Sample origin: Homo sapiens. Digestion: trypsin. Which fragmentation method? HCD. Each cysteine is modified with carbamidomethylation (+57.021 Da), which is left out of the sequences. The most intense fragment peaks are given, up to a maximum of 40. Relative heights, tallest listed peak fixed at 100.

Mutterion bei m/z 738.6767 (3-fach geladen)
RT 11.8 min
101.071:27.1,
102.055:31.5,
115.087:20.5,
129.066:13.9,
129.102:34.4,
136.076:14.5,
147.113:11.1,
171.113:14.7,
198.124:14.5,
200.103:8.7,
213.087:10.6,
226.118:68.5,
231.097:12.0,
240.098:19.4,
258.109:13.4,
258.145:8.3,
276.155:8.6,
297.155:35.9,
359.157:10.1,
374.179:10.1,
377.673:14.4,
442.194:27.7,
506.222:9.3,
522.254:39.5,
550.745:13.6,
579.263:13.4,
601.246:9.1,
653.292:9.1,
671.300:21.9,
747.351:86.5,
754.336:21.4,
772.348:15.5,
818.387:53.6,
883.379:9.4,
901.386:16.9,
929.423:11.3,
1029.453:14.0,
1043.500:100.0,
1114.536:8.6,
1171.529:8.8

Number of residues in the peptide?
22 residues in total.

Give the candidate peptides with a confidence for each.
(+42.01)-KGEGDAATEQAAPQAPASSEEK 0.99

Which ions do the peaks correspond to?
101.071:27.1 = immonium Q,
102.055:31.5 = immonium E,
115.087:20.5 = ?,
129.066:13.9 = ?,
129.102:34.4 = y1-H2O+,
136.076:14.5 = ?,
147.113:11.1 = y1+,
171.113:14.7 = b1+,
198.124:14.5 = internal-PQ-CO,
200.103:8.7 = internal-QA,
213.087:10.6 = internal-TE-H2O,
226.118:68.5 = internal-PQ,
231.097:12.0 = internal-TE,
240.098:19.4 = internal-EQ-H2O,
258.109:13.4 = internal-EQ,
258.145:8.3 = y2-H2O+,
276.155:8.6 = y2+,
297.155:35.9 = internal-APQ,
359.157:10.1 = internal-TEQ,
374.179:10.1 = y7++,
377.673:14.4 = b8-H2O++,
442.194:27.7 = b9-H2O++,
506.222:9.3 = b10-H2O++,
522.254:39.5 = y10++,
550.745:13.6 = b11++,
579.263:13.4 = y5+,
601.246:9.1 = internal-PASSEE,
653.292:9.1 = b7-H2O+,
671.300:21.9 = b7+,
747.351:86.5 = y7+,
754.336:21.4 = b8-H2O+,
772.348:15.5 = b8+,
818.387:53.6 = y8+,
883.379:9.4 = b9-H2O+,
901.386:16.9 = b9+,
929.423:11.3 = y19++,
1029.453:14.0 = b10+,
1043.500:100.0 = y10+,
1114.536:8.6 = y11+,
1171.529:8.8 = b12+

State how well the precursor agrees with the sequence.
Computed m/z 738.6767, giving -0.1 ppm error.

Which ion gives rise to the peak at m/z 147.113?
The m/z 147.113 peak is y1+, meaning the last residue (K), charge 1+.